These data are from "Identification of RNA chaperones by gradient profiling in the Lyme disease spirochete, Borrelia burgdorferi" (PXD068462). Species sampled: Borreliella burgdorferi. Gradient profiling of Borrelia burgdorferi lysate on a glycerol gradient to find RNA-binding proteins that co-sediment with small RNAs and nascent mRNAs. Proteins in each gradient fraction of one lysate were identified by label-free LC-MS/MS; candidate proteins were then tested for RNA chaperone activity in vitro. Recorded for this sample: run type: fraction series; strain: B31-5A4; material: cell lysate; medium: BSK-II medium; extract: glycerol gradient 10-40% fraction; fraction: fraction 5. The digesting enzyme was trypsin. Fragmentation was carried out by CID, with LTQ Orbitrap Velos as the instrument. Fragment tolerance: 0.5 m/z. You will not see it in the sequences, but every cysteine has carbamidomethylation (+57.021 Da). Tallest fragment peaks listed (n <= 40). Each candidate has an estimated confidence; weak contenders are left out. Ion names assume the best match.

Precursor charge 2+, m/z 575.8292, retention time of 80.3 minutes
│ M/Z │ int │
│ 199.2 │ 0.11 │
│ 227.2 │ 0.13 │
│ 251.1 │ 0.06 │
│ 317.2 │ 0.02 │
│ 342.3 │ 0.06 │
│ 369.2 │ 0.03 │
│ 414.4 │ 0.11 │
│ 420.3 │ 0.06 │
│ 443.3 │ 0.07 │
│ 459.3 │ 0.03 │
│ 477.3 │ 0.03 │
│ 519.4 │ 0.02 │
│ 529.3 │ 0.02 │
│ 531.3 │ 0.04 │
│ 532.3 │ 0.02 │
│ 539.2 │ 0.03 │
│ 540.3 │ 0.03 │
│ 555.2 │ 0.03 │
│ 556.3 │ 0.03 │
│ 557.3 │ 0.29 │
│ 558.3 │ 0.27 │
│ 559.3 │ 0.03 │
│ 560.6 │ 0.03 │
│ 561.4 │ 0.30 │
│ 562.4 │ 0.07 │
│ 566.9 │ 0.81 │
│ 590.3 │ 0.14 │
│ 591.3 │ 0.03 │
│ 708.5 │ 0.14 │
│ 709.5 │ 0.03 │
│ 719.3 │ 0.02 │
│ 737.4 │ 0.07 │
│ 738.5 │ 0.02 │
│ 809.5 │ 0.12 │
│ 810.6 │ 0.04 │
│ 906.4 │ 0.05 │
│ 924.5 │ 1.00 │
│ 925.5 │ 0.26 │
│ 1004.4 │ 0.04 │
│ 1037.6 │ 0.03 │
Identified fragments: 317.2 -> y3 | 414.4 -> y4 | 561.4 -> y5 | 708.5 -> y6 | 809.5 -> y7 | 924.5 -> y8 | 1037.6 -> y9 | 519.4 -> y9^2+ | 227.2 -> b2 | 342.3 -> b3 | 443.3 -> b4 | 590.3 -> b5 | 737.4 -> b6 | 1004.4 -> b9 | 906.4 -> y8-H2O | 719.3 -> b6-H2O | 199.2 -> a2 | 566.9 -> precursor-H2O^2+ | 591.3 -> b5 M+1 | 709.5 -> y6 M+1 | 738.5 -> b6 M+1 | 810.6 -> y7 M+1 | 925.5 -> y8 M+1
Peptide candidates: {"IIDTFFPVAK": "near certain, 99%"}
Mods: none | Molecular formula: C57H87N11O14 | Precursor error: +0.4 ppm | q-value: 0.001 | Source protein: V-type ATP synthase alpha chain (atpA, O51121) | Position in protein: 221-230 | Species: Borreliella burgdorferi | Order not fixed by the main ion series: V8-A9